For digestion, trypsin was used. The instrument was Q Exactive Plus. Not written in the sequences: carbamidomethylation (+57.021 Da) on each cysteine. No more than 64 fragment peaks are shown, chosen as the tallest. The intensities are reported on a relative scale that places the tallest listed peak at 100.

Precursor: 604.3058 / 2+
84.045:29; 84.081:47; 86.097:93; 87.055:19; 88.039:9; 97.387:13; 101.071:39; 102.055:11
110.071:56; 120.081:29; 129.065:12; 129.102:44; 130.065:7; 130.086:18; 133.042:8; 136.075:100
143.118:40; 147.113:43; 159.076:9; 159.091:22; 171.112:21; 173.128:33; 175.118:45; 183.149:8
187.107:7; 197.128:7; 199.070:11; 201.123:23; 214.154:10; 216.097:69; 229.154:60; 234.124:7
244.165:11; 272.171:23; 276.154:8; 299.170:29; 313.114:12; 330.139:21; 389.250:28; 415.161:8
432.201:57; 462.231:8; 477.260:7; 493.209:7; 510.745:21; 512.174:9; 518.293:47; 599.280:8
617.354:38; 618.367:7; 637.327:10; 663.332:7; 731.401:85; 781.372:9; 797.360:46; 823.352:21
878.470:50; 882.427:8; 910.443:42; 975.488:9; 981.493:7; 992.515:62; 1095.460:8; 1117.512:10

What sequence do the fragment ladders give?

Precursor (2+) at m/z 604.3058: neutral mass 1206.597 Da.

y ions in order from the C-terminus, measured from water plus a proton (19.018):
y1 175.118: +156.100 = R
y3 389.250: +214.132 = a gap (could be L/I + T, in either order)
y4 518.293: +129.043 = E
y5 617.354: +99.061 = V
y6 731.401: +114.047 = N
y7 878.470: +147.069 = F
y8 992.515: +114.045 = N
From the final y ion to the whole peptide (MH+): 215.09 = a gap (could be N + T, or Q + S, in either order)

b series | from N-terminus | start H+ (1.007):
b2 216.097: +215.090 = a gap (could be N + T, or Q + S, in either order)
b3 330.139: +114.042 = N

So far the sequence reads [215.090 Da]NFNVE[214.132 Da]R, with masses in place of the unread parts.

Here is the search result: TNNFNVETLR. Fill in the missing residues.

215.090 = TN (calculated 215.091)
214.132 = TL (calculated 214.132)
Its calculated mass is 1206.599 Da, and the precursor gives 1206.597.

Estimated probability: 0.99
Peak identities: E-H2O immonium = 84.045, L/I immonium = 86.097, N immonium = 87.055, E immonium = 102.055, F immonium = 120.081, y1 = 175.118, b2-NH3 = 199.070, b2 = 216.097, b3-NH3 = 313.114, b3 = 330.139, y3 = 389.250, y4 = 518.293, y5 = 617.354, y6 = 731.401, y7 = 878.470, y8-NH3 = 975.488, y8 = 992.515